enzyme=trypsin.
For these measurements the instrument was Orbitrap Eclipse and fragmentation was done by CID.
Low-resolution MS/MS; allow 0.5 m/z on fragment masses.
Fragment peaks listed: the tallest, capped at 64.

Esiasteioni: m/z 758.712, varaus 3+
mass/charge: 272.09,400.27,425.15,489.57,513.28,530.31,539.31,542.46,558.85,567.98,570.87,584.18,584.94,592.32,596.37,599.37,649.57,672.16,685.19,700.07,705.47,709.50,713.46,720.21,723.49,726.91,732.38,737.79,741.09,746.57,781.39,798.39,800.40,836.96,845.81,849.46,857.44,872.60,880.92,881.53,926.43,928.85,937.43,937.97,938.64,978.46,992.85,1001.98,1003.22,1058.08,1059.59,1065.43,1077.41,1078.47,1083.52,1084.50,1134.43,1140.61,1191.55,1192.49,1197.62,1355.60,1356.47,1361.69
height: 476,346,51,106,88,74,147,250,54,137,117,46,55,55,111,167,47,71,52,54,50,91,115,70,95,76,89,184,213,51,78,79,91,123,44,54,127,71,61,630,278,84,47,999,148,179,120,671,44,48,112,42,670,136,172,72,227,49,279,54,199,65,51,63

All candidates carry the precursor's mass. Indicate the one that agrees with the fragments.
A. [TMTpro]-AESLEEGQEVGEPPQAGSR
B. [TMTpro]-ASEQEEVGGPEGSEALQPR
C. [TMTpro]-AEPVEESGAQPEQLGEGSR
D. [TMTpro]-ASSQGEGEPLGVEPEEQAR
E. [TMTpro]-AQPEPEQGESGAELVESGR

B.

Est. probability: 0.99
Explained peaks:
272.09: y2
400.27: y3
513.28: y4
539.31: b7^2
542.46: y10^2
567.98: b8^2
570.87: y11^2
584.18: y5
592.32: b3
596.37: b9^2
599.37: y12^2
709.50: b11^2
713.46: y6 or y14^2
720.21: b4
737.79: b12^2
781.39: b13^2
800.40: y7
836.96: b14-H2O^2
845.81: b14^2
849.46: b5
857.44: y8
872.60: b15-H2O^2
881.53: b15^2
928.85: b16-H2O^2
937.97: b16^2
978.46: b6
1001.98: b17^2
1059.59: b7-H2O
1077.41: b7
1078.47: b7 isotope
1083.52: y10
1084.50: y10 isotope
1134.43: b8
1140.61: y11
1191.55: b9
1192.49: b9 isotope
1197.62: y12